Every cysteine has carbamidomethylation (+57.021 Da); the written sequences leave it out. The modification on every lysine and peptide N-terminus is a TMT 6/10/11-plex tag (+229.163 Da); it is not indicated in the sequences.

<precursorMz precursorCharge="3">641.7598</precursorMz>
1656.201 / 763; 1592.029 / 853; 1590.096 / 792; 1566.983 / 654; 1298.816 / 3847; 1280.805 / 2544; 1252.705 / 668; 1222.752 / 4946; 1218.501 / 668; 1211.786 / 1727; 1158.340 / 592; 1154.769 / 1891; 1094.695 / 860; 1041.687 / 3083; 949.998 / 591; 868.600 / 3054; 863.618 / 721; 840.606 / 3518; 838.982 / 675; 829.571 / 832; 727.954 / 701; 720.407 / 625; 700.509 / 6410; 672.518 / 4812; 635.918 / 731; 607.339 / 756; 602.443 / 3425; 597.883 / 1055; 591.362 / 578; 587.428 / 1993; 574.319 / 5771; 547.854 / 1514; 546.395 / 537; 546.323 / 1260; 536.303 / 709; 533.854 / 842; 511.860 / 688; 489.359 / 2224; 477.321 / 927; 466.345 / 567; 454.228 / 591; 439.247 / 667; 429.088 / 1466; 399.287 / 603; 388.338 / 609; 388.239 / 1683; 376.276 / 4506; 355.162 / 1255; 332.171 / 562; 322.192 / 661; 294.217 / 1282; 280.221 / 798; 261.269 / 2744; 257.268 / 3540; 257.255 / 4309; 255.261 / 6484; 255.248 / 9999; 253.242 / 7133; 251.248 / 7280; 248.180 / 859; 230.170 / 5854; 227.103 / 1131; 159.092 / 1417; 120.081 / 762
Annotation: 700.509 b2, 230.170 whole tag, 1222.752 b7, 672.518 a2, 376.276 y1, 840.606 a4, 602.443 y3, 868.600 b4, 489.359 y2, 587.428 b1, 547.854 b6^2, 294.217 b1^2, 355.162 internal PEQ, 1094.695 b6, 829.571 y5, 399.287 b3^2, 454.228 internal PEQV
Best hit: KLPAPEQVLLK
Assignment confidence: near certain
Theoretical neutral mass: 1922.2537 Da
Cleavages seen: 9 of 10
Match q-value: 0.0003
Order not shown by the fragments: P5-E6

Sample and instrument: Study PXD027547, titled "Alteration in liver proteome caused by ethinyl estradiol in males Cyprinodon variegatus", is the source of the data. Origin (species): Cyprinodon variegatus. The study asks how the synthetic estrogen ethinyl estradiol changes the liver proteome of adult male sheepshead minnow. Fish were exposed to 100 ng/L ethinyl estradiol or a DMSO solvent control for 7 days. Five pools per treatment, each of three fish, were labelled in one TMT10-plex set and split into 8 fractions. The sample: run type: fraction series; material: liver; sex: male; TMT mix: 5 ethinyl estradiol 100 ng/L pools and 5 solvent control (DMSO) pools; time: 7 days exposure. Proteins were digested with trypsin. Instrument | LTQ Orbitrap Elite.